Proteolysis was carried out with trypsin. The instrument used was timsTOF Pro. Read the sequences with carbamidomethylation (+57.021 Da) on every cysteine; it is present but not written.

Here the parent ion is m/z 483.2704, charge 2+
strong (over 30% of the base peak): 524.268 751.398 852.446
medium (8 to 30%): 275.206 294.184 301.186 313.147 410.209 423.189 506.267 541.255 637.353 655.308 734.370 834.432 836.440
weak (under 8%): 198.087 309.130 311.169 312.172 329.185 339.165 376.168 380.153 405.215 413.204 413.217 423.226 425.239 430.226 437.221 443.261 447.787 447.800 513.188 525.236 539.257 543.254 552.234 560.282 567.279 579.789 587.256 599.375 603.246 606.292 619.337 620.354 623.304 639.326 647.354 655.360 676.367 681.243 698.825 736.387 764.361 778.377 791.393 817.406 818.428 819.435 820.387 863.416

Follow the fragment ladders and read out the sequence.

With m/z 483.2704 and charge 2+, the precursor has a neutral mass of 964.526 Da.

y series, read from the C-terminus, starting from water plus a proton (19.018):
y2 294.184: +275.166 = a gap (could be F + K, in either order)
y3 423.226: +129.042 = E
y4 524.268: +101.042 = T
y5 637.353: +113.085 = L/I
y6 751.398: +114.045 = N
y7 852.446: +101.048 = T
From: last y ion; to: whole peptide (MH+); difference: 113.09 = L/I

b series, N-terminal end first, starting from the mass of a proton (1.007):
b ion 329.185: +328.178 = a gap of unknown composition
b ion 819.435: +490.250 = a gap of unknown composition
Whole peptide (MH+, less water) minus the last b ion: 128.09 = K

Given the precursor mass, the b ion at 819.435 and the y ion at 294.184 break bonds that are 147.08 apart: F

The peptide matched here is ITNITEFK; its mass is calculated as 964.523 Da. Note that the steps do not separate L from I.

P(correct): 99%
Fragment annotation: [(294.184, "y2"), (423.226, "y3"), (524.268, "y4"), (637.353, "y5"), (751.398, "y6"), (852.446, "y7"), (329.185, "b3"), (819.435, "b7"), (405.215, "y3-H2O"), (506.267, "y4-H2O"), (619.337, "y5-H2O"), (734.370, "y6-NH3"), (834.432, "y7-H2O"), (311.169, "b3-H2O"), (425.239, "b4-NH3"), (301.186, "a3")]